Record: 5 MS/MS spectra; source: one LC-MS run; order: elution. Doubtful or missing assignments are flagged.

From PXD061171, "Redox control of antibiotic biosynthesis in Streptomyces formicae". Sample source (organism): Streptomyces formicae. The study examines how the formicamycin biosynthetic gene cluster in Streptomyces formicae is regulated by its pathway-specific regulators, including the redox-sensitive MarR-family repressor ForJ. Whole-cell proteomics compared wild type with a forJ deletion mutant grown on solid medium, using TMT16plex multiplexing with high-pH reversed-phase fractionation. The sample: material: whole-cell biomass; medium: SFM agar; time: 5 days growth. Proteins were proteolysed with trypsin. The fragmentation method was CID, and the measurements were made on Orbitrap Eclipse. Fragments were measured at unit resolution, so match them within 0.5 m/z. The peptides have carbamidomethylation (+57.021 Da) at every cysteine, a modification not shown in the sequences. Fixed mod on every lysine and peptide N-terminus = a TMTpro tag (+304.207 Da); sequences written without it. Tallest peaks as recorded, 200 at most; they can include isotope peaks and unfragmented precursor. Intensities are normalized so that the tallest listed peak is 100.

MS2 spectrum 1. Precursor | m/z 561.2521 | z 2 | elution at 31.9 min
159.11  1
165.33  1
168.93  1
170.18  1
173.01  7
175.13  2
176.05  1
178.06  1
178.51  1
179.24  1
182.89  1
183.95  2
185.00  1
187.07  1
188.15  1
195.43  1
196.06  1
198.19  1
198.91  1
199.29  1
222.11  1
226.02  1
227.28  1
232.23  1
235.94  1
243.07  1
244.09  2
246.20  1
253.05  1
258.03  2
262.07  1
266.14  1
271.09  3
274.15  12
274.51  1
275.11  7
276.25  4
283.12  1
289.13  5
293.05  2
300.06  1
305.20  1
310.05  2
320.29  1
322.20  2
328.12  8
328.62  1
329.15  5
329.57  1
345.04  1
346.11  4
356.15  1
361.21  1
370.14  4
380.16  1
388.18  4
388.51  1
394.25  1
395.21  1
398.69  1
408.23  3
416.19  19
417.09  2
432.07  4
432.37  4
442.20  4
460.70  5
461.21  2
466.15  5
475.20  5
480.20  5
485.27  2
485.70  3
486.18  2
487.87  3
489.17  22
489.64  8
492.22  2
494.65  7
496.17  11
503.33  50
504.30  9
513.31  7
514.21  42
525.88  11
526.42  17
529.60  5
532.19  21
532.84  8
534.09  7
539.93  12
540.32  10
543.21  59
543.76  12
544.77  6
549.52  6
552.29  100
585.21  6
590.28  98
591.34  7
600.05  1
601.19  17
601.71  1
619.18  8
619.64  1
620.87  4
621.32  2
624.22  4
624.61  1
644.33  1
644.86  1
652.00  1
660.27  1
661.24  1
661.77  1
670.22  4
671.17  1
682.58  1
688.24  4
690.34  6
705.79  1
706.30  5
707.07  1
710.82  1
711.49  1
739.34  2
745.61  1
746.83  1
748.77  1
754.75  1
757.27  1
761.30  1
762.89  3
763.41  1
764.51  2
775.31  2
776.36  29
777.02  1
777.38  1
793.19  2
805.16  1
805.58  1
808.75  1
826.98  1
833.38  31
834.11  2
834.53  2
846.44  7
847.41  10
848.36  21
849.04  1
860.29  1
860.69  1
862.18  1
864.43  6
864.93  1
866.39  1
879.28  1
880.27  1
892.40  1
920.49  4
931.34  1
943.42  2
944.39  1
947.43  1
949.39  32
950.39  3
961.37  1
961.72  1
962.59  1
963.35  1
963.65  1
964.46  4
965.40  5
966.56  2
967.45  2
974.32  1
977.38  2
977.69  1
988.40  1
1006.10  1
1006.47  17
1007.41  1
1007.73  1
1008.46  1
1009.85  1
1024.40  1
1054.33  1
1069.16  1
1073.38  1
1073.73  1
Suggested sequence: no peptide assigned

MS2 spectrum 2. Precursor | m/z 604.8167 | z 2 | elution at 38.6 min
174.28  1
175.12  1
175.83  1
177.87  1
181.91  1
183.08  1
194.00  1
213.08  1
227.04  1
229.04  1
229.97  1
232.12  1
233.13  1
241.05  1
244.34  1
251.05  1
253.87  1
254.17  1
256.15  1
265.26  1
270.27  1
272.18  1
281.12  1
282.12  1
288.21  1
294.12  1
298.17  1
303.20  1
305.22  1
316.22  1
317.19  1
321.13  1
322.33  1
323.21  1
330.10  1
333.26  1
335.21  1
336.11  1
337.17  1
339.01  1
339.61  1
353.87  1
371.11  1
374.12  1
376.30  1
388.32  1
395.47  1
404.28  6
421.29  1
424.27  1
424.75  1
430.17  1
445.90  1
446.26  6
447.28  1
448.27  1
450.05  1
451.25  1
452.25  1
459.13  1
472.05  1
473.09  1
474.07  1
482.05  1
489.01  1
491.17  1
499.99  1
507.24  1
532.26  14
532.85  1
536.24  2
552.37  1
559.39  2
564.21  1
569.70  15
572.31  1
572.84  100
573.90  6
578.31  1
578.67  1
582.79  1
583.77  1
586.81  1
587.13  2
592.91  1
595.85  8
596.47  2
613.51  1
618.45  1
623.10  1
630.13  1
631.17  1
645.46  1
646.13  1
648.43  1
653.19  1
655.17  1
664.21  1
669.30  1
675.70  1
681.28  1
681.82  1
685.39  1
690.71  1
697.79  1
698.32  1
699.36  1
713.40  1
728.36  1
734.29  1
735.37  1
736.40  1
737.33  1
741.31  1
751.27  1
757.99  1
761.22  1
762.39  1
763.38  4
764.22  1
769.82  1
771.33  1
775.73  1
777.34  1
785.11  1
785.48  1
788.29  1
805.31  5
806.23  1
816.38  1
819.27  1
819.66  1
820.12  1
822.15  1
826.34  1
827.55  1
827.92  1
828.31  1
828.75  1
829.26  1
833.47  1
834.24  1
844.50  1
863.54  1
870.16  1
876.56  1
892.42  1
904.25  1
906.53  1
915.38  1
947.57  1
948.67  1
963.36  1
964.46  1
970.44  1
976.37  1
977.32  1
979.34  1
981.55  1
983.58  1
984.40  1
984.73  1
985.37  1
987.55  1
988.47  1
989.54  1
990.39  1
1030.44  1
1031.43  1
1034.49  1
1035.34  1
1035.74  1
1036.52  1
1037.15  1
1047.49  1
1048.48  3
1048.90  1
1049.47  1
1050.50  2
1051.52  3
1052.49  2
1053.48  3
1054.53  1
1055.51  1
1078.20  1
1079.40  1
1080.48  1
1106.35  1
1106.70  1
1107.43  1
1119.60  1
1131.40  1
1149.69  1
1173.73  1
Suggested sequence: VPM[Oxidation]DEAAR
Confidence in the match: 0.80
Lower-ranked matches: nothing close
Labelled peaks: 404.28 b1 | 446.26 y4 | 447.28 y4 iso1 | 595.85 p-H2O 2+ | 763.38 b4 | 764.22 b4 iso1 | 805.31 y7 | 806.23 y7 iso1

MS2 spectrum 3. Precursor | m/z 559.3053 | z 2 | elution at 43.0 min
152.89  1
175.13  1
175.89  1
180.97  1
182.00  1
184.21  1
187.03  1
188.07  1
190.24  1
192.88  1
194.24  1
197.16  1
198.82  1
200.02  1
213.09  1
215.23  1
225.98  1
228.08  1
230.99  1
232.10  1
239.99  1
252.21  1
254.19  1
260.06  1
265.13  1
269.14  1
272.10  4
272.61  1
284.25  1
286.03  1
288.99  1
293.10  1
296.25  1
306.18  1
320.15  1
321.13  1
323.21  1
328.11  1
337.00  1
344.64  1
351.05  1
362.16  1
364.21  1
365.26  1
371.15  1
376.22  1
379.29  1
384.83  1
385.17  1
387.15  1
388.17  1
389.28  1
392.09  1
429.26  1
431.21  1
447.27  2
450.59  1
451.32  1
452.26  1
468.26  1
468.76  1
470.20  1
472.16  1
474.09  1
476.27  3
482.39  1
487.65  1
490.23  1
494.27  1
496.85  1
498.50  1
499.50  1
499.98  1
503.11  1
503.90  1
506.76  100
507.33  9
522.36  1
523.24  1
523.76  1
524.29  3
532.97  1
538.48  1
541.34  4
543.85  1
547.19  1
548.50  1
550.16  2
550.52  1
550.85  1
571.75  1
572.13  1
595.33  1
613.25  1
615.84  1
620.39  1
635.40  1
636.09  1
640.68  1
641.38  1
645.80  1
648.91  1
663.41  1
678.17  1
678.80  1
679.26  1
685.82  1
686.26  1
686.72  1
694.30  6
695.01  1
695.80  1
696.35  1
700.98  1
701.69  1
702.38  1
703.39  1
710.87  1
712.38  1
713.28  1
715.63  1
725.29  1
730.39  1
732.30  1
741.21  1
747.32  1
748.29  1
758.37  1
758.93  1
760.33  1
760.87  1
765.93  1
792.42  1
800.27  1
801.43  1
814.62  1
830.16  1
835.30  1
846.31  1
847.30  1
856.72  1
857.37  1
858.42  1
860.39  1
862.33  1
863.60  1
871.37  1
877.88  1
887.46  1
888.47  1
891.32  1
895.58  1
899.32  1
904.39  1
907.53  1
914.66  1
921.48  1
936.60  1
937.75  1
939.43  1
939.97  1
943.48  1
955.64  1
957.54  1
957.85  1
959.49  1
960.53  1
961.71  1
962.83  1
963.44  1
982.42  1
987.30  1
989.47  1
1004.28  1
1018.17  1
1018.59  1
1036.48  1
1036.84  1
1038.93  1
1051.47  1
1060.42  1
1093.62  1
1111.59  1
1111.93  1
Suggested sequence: no peptide assigned

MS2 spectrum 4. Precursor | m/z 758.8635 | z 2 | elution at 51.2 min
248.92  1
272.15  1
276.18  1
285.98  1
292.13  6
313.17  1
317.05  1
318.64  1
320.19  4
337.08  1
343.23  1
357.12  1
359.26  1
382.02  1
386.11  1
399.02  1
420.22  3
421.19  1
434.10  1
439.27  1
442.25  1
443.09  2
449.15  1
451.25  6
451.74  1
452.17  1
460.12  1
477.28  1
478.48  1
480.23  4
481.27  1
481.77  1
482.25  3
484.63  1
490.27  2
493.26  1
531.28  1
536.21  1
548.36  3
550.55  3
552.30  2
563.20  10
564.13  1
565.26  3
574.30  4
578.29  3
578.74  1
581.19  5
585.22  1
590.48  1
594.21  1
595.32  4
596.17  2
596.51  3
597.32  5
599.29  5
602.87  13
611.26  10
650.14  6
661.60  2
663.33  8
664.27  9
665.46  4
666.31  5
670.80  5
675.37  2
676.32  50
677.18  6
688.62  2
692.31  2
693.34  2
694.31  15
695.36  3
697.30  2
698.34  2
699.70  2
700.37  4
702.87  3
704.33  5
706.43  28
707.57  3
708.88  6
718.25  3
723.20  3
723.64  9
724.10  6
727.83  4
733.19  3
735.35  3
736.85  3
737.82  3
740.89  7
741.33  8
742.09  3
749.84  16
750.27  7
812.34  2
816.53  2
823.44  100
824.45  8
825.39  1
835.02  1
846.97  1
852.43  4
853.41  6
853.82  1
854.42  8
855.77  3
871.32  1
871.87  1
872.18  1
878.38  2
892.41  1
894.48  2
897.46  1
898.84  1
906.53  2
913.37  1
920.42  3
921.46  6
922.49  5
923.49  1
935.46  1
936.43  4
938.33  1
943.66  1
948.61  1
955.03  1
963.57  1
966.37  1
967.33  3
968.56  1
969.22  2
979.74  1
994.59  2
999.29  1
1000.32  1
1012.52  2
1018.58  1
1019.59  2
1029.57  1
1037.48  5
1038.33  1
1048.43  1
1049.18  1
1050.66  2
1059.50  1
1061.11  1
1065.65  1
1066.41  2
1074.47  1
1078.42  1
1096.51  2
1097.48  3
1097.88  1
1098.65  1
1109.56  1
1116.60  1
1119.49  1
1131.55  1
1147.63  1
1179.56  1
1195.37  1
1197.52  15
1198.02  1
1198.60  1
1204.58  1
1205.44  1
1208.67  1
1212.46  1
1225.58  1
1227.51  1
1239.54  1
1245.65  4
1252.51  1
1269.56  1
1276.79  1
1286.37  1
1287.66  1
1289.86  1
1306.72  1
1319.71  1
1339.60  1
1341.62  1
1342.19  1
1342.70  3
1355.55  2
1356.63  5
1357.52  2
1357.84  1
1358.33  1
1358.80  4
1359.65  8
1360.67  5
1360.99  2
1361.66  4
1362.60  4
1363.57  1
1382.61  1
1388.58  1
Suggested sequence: no confident match

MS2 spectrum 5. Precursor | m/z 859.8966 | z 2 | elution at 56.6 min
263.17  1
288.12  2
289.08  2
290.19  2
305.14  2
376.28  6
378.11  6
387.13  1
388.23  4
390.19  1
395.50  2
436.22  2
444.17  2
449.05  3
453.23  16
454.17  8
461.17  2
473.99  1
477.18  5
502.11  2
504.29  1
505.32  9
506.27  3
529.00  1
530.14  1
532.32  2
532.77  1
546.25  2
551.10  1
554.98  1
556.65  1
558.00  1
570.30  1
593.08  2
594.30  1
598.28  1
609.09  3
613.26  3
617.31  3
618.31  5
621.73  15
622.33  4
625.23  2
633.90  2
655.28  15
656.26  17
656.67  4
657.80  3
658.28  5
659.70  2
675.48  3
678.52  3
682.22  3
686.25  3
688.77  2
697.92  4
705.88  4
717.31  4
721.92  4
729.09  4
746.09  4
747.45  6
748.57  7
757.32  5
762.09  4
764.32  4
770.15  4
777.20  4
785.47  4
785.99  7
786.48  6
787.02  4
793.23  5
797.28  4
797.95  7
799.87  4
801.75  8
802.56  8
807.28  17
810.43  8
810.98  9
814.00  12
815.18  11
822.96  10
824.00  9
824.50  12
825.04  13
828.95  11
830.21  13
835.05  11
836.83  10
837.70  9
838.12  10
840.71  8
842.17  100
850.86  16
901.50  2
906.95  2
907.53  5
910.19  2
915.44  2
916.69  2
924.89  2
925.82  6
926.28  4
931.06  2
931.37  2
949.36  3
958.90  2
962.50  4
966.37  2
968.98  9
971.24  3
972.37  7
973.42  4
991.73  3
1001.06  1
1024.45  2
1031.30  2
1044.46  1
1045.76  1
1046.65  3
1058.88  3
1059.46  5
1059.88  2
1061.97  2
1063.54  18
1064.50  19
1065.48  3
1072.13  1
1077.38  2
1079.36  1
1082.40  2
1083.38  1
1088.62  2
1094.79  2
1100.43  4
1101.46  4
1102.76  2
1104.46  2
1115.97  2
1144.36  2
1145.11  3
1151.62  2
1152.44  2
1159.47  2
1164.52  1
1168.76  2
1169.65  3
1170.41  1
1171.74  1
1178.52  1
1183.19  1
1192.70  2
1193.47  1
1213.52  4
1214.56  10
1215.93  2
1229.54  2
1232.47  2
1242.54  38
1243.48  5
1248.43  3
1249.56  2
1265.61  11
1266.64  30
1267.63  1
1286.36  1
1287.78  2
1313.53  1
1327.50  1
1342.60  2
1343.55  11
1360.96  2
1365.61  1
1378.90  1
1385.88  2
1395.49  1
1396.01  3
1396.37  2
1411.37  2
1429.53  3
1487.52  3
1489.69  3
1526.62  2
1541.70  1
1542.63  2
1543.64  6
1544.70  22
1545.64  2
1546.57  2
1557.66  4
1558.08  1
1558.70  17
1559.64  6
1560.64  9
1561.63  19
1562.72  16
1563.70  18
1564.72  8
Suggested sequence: unknown